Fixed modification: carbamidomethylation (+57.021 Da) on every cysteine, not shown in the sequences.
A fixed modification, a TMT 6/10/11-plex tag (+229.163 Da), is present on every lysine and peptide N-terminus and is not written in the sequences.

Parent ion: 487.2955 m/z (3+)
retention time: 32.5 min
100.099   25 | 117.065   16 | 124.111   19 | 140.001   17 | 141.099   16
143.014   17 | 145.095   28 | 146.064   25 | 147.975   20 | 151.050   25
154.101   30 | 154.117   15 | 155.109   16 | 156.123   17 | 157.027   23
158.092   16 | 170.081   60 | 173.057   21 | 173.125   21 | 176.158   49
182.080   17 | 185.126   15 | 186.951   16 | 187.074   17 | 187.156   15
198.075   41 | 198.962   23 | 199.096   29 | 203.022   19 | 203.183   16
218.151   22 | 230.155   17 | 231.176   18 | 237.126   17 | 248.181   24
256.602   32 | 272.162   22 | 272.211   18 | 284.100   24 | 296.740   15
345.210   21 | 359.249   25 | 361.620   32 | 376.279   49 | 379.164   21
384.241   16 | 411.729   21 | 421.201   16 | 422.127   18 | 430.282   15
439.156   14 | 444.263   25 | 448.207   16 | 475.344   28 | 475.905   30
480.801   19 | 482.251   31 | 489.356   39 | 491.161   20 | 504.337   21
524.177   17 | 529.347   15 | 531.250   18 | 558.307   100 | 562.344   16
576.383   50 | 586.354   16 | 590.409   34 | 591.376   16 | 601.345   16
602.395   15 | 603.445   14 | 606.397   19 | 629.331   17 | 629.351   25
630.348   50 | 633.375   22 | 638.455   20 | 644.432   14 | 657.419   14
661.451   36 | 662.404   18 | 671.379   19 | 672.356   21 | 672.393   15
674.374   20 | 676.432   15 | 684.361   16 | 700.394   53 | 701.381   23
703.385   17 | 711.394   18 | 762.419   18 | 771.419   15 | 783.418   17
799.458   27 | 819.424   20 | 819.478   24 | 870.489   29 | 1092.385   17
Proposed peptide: DVNAAVATIK [90%]
Precursor mass error: -11.3 ppm
Explained intensity: 20%
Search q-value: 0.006
Stretches of unproven order: D1-V2
Annotated peaks:
359.249,y1-NH3
376.279,y1
444.263,b2
489.356,y2
558.307,b3
590.409,y3
629.351,b4
644.432,y4-NH3
661.451,y4
672.393,a5
700.394,b5
799.458,b6
870.489,b7

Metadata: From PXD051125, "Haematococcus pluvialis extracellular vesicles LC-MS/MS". Recorded for this sample: organism: Haematococcus pluvialis; material: extracellular vesicles from culture medium; treatment: high light (350 µmol/m2/s) and sodium acetate (45 mM) stress; extract: exosome protein extraction kit, tryptic peptides; method: TMT labelling, HPLC fractionation, LC-MS/MS. Enzyme used for proteolysis: trypsin.